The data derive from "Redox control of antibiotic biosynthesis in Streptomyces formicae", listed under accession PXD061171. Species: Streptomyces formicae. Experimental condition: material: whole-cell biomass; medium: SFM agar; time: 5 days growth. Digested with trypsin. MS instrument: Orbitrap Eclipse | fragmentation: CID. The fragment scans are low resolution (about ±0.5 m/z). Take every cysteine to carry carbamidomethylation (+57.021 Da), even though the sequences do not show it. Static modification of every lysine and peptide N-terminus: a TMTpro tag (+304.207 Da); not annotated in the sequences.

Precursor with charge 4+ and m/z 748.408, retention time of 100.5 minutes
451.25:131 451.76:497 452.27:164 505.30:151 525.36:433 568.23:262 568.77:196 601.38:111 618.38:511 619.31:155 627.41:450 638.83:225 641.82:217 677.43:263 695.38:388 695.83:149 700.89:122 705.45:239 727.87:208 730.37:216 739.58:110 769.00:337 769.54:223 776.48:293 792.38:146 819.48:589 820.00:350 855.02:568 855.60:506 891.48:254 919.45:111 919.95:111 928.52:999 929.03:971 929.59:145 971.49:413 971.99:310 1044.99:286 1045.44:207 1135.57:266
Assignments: b(2) at 505.30, y(6)^2+ at 525.36, b(3) at 618.38, b(3) isotope at 619.31, b(10)^2+ or a(4) at 677.43, y(15)^3+ at 700.89, b(4) at 705.45, b(11)^2+ at 727.87, y(10)^2+ at 769.00, b(5) at 776.48, y(11)^2+ at 819.48, y(12)^2+ at 855.02, b(6) at 891.48, y(13)^2+ at 928.52, b(15)^2+ at 971.49, b(16)^2+ at 1044.99, b(8) at 1135.57
Rank 1: AEISADN[+0.9840]EFATFINLFPTKPR (prob. 95%)
Modifications: deamidation on N7; Chemical formula: C125[13C]14H214N28[15N]4O40; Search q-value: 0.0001; Organism: Streptomyces formicae; Precursor neutral mass: 2989.603 Da; Residues the ladder does not order: A1-E2, N7-E8, F12-L15, P17-R21